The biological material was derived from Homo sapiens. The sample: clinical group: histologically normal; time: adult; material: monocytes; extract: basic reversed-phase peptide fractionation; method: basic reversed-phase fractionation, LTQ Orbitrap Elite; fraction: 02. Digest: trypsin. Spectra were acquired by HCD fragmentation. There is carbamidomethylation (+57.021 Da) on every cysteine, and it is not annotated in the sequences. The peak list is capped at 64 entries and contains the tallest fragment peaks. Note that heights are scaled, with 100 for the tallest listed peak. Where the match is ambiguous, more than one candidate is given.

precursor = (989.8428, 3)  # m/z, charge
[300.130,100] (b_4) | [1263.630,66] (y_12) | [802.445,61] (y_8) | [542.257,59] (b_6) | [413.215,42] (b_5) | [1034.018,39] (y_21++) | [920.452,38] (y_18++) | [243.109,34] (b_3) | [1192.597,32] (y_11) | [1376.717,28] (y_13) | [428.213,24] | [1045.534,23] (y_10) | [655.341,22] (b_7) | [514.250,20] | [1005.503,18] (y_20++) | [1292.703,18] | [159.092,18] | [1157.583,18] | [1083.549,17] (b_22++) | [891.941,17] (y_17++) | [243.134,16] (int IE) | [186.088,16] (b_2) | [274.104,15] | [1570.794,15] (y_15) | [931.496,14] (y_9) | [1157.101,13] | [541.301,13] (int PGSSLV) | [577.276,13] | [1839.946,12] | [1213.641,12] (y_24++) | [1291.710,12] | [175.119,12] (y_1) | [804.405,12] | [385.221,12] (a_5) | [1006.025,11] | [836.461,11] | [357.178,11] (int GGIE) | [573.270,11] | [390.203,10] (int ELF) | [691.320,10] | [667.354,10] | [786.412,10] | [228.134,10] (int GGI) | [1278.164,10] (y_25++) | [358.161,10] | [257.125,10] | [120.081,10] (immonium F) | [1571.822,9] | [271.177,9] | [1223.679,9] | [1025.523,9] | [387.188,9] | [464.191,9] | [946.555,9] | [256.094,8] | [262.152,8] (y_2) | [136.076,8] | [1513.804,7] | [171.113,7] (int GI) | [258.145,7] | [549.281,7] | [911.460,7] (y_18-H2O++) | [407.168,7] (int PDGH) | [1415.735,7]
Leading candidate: [Carbamyl]-AAGGIELFVGGIGPDGHIAFNEPGSSLVSR (strong)
Mods: carbamylation on the N-terminus
Elemental formula: C131H203N37O42
Matched intensity: 68%
Bonds covered: 19 of 29
Protein match: Glucosamine-6-phosphate deaminase 1 (GNPDA1, P46926)
Location: 127-156
Organism: Homo sapiens